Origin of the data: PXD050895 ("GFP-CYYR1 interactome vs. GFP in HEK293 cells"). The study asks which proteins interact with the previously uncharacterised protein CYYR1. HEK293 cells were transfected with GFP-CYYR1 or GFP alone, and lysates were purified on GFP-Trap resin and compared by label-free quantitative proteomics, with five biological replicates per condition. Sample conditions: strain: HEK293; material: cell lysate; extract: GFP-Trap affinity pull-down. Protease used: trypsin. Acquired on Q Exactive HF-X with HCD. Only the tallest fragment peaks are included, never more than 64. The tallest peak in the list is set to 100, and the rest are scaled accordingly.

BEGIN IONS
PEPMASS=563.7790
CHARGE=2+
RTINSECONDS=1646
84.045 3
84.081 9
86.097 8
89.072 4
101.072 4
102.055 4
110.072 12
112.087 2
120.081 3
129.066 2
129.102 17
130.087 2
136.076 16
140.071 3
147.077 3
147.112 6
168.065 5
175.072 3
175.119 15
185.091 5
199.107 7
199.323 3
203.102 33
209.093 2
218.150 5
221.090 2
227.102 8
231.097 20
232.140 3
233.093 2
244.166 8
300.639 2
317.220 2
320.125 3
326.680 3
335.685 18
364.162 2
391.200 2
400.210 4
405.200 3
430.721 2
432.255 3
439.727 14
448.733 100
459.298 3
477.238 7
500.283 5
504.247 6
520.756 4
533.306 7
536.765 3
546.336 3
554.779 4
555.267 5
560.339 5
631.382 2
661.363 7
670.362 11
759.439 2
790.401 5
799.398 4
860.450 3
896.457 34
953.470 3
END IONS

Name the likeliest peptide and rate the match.
TEPEHTKER
Chance of being right: 99%

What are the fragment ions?
m/z 84.045: imm E-H2O
m/z 84.081: imm K-NH3
m/z 102.055: imm E
m/z 110.072: imm H
m/z 112.087: imm R-NH3
m/z 175.119: y1
m/z 199.107: int. EP-CO
m/z 203.102: a2
m/z 209.093: int. EP-H2O
m/z 227.102: int. EP
m/z 231.097: b2
m/z 326.680: y5-H2O++
m/z 335.685: y5++
m/z 364.162: int. PEH
m/z 391.200: y6-H2O++
m/z 400.210: y6++
m/z 432.255: y3
m/z 439.727: y7-H2O++
m/z 448.733: y7++
m/z 504.247: y8-H2O++
m/z 533.306: y4
m/z 555.267: precursor-NH3++
m/z 670.362: y5
m/z 799.398: y6
m/z 896.457: y7